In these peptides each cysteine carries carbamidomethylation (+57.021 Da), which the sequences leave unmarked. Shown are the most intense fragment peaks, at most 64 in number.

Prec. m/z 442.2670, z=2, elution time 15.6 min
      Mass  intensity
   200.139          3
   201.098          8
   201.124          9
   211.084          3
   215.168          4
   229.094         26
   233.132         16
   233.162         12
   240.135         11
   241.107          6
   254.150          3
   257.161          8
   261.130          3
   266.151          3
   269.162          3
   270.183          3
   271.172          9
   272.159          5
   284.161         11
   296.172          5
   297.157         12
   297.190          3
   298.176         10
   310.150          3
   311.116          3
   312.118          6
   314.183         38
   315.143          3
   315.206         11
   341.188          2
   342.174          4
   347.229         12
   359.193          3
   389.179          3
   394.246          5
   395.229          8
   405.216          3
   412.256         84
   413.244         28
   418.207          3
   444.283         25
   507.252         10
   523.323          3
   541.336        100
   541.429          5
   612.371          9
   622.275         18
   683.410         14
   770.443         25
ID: LSAK(lac)PPAK - 0.75; alternatively something unlisted - 0.25
Labelled peaks:
y3: 315.206
y4: 412.256
y5: 612.371
y6: 683.410
y7: 770.443
b2: 201.124
b3: 272.159
y2-18: 200.139
y3-17: 298.176
y4-18: 394.246
y4-17: 395.229
b3-18: 254.150
int(PPA): 266.151
int(SAK(lac)): 359.193

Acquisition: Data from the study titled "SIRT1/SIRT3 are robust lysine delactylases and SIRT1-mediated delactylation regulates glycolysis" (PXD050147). The sample is from Homo sapiens. Sample conditions: strain: HepG2; material: cells; health: hepatoblastoma; genotype: SIRT1 knockout; extract: lysine lactylation peptide enrichment (pan anti-Kla). Digest: trypsin. Peptides were fragmented with HCD and the spectra were recorded on Q Exactive HF.